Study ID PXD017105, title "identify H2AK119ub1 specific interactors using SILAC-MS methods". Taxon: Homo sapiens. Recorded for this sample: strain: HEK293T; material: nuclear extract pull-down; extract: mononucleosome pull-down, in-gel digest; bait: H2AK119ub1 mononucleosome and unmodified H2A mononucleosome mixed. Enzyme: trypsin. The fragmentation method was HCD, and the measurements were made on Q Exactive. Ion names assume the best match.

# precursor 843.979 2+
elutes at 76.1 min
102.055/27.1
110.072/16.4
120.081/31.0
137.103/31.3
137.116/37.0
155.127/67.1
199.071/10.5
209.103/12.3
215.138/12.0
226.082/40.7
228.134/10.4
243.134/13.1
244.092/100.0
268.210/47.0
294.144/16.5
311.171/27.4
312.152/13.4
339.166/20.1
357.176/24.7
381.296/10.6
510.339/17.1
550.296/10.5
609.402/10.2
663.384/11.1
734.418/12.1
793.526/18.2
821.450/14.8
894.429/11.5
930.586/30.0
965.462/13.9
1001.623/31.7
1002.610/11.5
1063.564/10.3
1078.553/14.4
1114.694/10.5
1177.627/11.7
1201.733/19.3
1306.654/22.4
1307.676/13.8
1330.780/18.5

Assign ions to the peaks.
y1 +K(+8.01) 155.13 | y2 +I 268.21 | y3 +I 381.30 | y4 +E 510.34 | y5 +V 609.40 | y7 +AL 793.53 | y8 +H 930.59 | y9 +A 1001.62 | y10 +L 1114.69 | y11 +S 1201.73 | y12 +E 1330.78 | b2 +EN 244.09 | b3 +I 357.18 | b8 894.43 | b9 +A 965.46 | b10 +L 1078.55 | b11 +V 1177.63 | b12 +E 1306.65 | y1-H2O 137.12 | b2-H2O 226.08 | b3-H2O 339.17 | a1 102.06 | internal-AH 209.10 | internal-IE-CO 215.14 | internal-NI 228.13 | internal-IE 243.13 | immonium H 110.07

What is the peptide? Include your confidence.
ENIESLAHALVEIIK(+8.01) (confident, 99%)

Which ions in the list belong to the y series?
y1, y2, y3, y4, y5, y7, y8, y9, y10, y11 and y12.

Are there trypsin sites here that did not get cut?
No, none.

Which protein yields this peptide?
DNA repair protein RAD50 (RAD50, Q92878), residues 1240 to 1254.